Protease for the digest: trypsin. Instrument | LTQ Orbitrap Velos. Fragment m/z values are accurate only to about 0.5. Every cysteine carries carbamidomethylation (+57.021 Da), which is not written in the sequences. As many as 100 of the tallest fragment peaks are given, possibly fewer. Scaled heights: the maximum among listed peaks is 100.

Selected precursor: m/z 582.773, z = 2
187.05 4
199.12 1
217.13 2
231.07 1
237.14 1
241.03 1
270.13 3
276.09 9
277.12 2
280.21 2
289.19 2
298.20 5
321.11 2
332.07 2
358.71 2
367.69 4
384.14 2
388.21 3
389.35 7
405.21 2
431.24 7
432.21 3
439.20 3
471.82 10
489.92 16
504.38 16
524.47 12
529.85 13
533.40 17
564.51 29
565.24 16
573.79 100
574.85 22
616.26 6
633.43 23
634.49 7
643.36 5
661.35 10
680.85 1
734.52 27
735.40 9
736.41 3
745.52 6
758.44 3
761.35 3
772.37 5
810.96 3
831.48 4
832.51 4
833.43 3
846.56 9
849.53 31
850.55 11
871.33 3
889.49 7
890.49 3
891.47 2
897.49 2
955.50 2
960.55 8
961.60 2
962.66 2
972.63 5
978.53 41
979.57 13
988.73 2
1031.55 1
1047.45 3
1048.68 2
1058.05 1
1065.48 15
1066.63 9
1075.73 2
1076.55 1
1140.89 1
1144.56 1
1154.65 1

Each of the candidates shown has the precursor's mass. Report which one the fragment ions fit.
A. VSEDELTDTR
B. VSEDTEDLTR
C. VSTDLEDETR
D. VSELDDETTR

Pick B, VSEDTEDLTR. How many b and y ions match? 11 for A, 15 for B, 9 for C and 9 for D.

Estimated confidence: 99%
Peak identities: 276.09 -> y2, 389.35 -> y3, 504.38 -> y4, 633.43 -> y5, 734.52 -> y6, 367.69 -> y6 2+, 849.53 -> y7, 978.53 -> y8, 489.92 -> y8 2+, 1065.48 -> y9, 533.40 -> y9 2+, 187.05 -> b2, 431.24 -> b4, 661.35 -> b6, 889.49 -> b8, 831.48 -> y7-H2O, 832.51 -> y7-NH3, 960.55 -> y8-H2O, 1047.45 -> y9-H2O, 524.47 -> y9-H2O 2+, 298.20 -> b3-H2O, 643.36 -> b6-H2O, 758.44 -> b7-H2O, 972.63 -> b9-H2O, 573.79 -> p-H2O 2+, 432.21 -> b4 M+1, 634.49 -> y5 M+1, 735.40 -> y6 M+1, 833.43 -> y7-NH3 M+1, 850.55 -> y7 M+1, 890.49 -> b8 M+1, 979.57 -> y8 M+1, 1066.63 -> y9 M+1